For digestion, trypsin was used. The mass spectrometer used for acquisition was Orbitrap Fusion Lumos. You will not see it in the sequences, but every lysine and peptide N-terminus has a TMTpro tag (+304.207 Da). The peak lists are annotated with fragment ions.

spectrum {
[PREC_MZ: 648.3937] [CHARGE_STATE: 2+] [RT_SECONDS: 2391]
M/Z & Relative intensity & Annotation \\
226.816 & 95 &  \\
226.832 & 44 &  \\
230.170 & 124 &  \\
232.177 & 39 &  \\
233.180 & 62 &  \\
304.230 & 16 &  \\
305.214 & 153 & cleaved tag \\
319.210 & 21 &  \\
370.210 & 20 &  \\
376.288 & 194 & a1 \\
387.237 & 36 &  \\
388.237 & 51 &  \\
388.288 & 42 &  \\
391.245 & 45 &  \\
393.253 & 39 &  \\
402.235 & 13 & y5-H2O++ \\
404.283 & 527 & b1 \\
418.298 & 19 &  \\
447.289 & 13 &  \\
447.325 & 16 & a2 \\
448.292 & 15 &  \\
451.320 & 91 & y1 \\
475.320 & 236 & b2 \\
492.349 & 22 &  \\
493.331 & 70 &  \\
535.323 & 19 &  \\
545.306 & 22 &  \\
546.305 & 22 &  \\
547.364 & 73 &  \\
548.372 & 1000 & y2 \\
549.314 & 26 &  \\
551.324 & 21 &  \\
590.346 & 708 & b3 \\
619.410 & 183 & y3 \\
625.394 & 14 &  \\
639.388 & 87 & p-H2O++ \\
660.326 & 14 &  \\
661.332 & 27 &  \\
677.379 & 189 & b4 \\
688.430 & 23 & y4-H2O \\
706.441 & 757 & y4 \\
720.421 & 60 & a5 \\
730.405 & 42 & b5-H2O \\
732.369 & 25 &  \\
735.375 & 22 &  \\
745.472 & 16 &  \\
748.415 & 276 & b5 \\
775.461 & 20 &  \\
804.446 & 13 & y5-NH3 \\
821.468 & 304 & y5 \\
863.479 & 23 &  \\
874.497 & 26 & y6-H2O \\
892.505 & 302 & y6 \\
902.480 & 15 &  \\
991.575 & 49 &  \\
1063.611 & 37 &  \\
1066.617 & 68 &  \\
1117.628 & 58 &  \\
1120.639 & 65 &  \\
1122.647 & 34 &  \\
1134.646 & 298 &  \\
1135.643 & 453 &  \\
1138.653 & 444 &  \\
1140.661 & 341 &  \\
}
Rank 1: VAN(+0.98)SAPK
Confidence: firm
Precursor error: -1.0 ppm
Cleavages seen: 6 of 6
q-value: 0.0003
Protein's organism: Bdellovibrio bacteriovorus
Neutral mass: 1294.773 Da
Stretches of unproven order: none